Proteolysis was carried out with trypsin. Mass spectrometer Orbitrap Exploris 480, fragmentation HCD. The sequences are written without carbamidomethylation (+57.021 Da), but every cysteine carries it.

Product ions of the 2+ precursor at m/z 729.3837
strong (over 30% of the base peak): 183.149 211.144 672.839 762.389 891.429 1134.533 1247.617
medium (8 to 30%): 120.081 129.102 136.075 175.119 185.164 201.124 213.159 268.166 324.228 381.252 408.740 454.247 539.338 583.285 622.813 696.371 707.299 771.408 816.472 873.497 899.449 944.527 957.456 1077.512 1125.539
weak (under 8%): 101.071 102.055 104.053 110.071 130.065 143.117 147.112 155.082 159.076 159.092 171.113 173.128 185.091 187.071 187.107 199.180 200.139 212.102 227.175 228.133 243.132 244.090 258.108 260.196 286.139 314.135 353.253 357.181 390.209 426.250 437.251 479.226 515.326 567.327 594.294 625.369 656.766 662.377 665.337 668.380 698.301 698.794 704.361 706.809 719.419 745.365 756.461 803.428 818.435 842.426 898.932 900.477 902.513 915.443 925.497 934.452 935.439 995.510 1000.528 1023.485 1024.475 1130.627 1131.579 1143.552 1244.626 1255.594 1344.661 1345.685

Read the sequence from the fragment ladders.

The neutral mass is 1456.753 Da for the 2+ precursor at m/z 729.3837.

y series, C-terminal residue first, counted from water plus a proton (19.018):
y1 175.119: +156.101 = R
y(n) 390.209: +215.090 = a mass that would fit N + T, or Q + S
y(n) 594.294: +204.085 = a mass that would fit F + G
y(n) 665.337: +71.043 = A
y(n) 762.389: +97.052 = P
y(n) 891.429: +129.040 = E
y(n) 1077.512: +186.083 = W
y(n) 1134.533: +57.021 = G
y(n) 1247.617: +113.084 = L/I
y(n) 1344.661: +97.044 = P
Mass difference, last y ion to MH+: 113.10 = L/I

The b series goes from the N-terminus, and its starting value is a proton (1.007):
b2 211.144: +210.137 = a mass that would fit L/I + P
b3 324.228: +113.084 = L/I
b4 381.252: +57.024 = G
b5 567.327: +186.075 = W
b6 696.371: +129.044 = E

Combined: LPLGWEPA[gap 204.085][gap 215.090]R. These steps give only the mass of each gap. I and L are not distinguished.

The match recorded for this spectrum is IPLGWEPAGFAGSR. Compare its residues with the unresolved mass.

GF accounts for the 204.085 gap (calc. 204.090).
AGS accounts for the 215.090 gap (calc. 215.091).
Total: 1456.746 Da calculated, 1456.753 Da from the precursor.

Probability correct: 0.99
Peak annotations: 175.119 (y1), 390.209 (y4), 594.294 (y6), 665.337 (y7), 762.389 (y8), 891.429 (y9), 1077.512 (y10), 1134.533 (y11), 1247.617 (y12), 1344.661 (y13), 672.839 (y13++), 211.144 (b2), 324.228 (b3), 381.252 (b4), 567.327 (b5), 696.371 (b6), 745.365 (y8-NH3), 183.149 (a2), 353.253 (a4), 539.338 (a5), 668.380 (a6), 143.117 (internal LG-CO), 171.113 (internal LG), 268.166 (internal PLG), 454.247 (internal PLGW), 583.285 (internal PLGWE), 102.055 (Imm-E), 120.081 (Imm-F), 159.092 (Imm-W)
Looks chimeric with: LKEDADVADVSVAGPGFINIR, 3+, precursor 729.39. Ions: 515.326 (y4), 719.419 (y6), 816.472 (y7), 842.426 (b8), 873.497 (y8), 944.527 (y9), 957.456 (b9), 1130.627 (y11), 1143.552 (b11)